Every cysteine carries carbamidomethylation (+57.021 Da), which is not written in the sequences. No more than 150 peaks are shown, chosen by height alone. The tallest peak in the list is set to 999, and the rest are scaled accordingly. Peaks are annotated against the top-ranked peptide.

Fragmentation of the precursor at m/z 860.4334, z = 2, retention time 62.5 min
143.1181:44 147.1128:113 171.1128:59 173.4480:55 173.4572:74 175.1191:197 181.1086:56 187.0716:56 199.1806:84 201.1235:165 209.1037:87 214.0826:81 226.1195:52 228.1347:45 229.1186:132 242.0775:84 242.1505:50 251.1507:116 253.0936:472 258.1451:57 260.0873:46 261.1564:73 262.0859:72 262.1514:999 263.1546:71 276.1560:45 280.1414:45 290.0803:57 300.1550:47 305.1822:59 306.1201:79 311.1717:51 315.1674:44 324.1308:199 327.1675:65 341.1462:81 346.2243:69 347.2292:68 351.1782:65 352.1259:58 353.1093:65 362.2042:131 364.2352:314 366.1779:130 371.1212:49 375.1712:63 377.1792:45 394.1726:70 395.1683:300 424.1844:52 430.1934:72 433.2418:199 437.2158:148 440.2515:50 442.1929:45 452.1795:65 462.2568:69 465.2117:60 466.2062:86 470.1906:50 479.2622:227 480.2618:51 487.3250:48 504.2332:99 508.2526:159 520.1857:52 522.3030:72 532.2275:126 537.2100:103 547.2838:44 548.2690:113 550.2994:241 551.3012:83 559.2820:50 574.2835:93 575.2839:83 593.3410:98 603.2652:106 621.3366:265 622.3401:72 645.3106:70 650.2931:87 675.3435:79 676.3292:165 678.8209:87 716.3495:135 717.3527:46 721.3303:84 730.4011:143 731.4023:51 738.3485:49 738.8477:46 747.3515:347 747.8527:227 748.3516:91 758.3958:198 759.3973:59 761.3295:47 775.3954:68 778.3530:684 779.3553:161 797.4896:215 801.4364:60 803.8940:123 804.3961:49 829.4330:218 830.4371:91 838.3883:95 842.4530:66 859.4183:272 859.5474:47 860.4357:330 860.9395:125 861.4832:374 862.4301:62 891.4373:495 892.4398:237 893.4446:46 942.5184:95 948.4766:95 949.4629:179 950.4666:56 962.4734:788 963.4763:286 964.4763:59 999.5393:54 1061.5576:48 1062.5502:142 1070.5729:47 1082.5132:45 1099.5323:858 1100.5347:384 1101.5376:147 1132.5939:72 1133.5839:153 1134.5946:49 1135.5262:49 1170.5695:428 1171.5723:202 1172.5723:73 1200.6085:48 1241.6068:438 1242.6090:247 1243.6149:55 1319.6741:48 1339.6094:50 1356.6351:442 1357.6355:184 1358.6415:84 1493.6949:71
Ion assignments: 175.12 y1+ +R; 262.15 y2+ +S; 377.18 y3+ +D; 537.21 y4+ +C; 650.29 y5+ +I; 721.33 y6+ +A; 778.35 y7+ +G; 891.44 y8+ +I; 962.47 y9+ +A; 1099.53 y10+ +H; 1170.57 y11+ +A; 1241.61 y12+ +A; 1356.64 y13+ +D; 678.82 y13++; 1493.69 y14+ +H; 747.35 y14++; 803.89 y15++ +L; 364.24 b3+ +ILH; 479.26 b4+ +D; 550.30 b5+ +A; 621.34 b6+ +A; 758.40 b7+ +H; 829.43 b8+ +A; 942.52 b9+ +I; 999.54 b10+ +G; 1070.57 b11+ +A; 520.19 y4-NH3+; 761.33 y7-NH3+; 437.22 y8-H2O++; 1082.51 y10-NH3+; 1339.61 y13-NH3+; 738.35 y14-H2O++; 346.22 b3-H2O+; 199.18 a2+; 522.30 a5+; 593.34 a6+; 730.40 a7+; 801.44 a8+; 860.44 prec++; 143.12 int. IG-CO; 171.11 int. IG; 181.11 int. AH-CO; 187.07 int. DA; 209.10 int. AH; 242.15 int. AIG; 251.15 int. LH; 253.09 int. HD; 280.14 int. AAH; 324.13 int. HDA; 351.18 int. AAHA; 366.18 int. LHD; 395.17 int. HDAA; 263.15 y2+ M+1; 480.26 b4+ M+1; 551.30 b5+ M+1; 622.34 b6+ M+1; 731.40 a7+ M+1; 738.85 y14-H2O++ M+1; 747.85 y14++ M+1; 748.35 y14++ M+2; 759.40 b7+ M+1; 779.36 y7+ M+1; 804.40 y15++ M+1; 830.44 b8+ M+1; 860.94 prec++ M+1; 892.44 y8+ M+1; 893.44 y8+ M+2; 963.48 y9+ M+1; 964.48 y9+ M+2; 1100.53 y10+ M+1; 1101.54 y10+ M+2; 1171.57 y11+ M+1; 1172.57 y11+ M+2; 1242.61 y12+ M+1; 1243.61 y12+ M+2; 1357.64 y13+ M+1; 1358.64 y13+ M+2
Peptide call: ILHDAAHAIGAICDSR
ID confidence: high
PTMs: only the fixed ones; Precursor error: +0.0 ppm; Explained intensity: 69%; Backbone bonds with an ion: 15 of 15; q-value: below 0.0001; Species: Fusobacterium nucleatum; Residues whose order the peaks leave open: none

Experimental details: Sample species: Fusobacterium nucleatum subsp. nucleatum ATCC 23726. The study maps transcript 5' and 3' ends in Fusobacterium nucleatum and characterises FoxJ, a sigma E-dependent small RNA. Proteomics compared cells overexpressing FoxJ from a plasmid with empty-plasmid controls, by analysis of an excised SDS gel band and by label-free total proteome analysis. The sample: strain: ATCC 23726; material: cells; genome: NZ_CP028109.1. Digestion protease: trypsin. The instrument was Orbitrap Fusion, and the fragmentation method was HCD.